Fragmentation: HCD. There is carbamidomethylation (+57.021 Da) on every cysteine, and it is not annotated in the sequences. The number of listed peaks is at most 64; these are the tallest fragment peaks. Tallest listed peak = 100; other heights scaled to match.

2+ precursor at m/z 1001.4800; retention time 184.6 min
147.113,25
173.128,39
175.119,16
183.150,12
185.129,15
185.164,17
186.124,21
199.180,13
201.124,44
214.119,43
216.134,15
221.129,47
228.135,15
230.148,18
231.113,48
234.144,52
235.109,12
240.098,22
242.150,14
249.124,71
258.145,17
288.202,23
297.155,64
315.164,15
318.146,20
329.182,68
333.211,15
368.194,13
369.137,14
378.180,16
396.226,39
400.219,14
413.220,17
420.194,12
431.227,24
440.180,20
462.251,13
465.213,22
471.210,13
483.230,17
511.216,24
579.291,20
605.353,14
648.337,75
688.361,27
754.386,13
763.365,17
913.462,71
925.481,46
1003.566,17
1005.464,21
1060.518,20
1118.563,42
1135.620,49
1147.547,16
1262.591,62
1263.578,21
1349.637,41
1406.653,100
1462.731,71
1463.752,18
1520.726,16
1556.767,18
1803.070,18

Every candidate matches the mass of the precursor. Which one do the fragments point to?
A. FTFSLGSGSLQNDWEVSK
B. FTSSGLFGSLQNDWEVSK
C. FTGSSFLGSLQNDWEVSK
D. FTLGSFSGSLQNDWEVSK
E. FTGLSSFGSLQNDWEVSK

A; FTFSLGSGSLQNDWEVSK. Matched b and y fragment ions: 13 for A, 10 for B, 10 for C, 11 for D and 10 for E.

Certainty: confident, 99%
Peak labels: 147.113 is y1+ | 216.134 is y2-H2O+ | 221.129 is a2+ | 231.113 is b2-H2O+ | 234.144 is y2+ | 249.124 is b2+ | 258.145 is int(SLG) | 315.164 is int(LGSG) | 329.182 is int(SLQ) | 333.211 is y3+ | 368.194 is a3+ | 378.180 is b3-H2O+ | 462.251 is y4+ | 465.213 is b4-H2O+ | 483.230 is b4+ | 648.337 is y5+ | 763.365 is y6+ | 1005.464 is y8+ | 1118.563 is y9+ | 1262.591 is y11+ | 1349.637 is y12+ | 1406.653 is y13+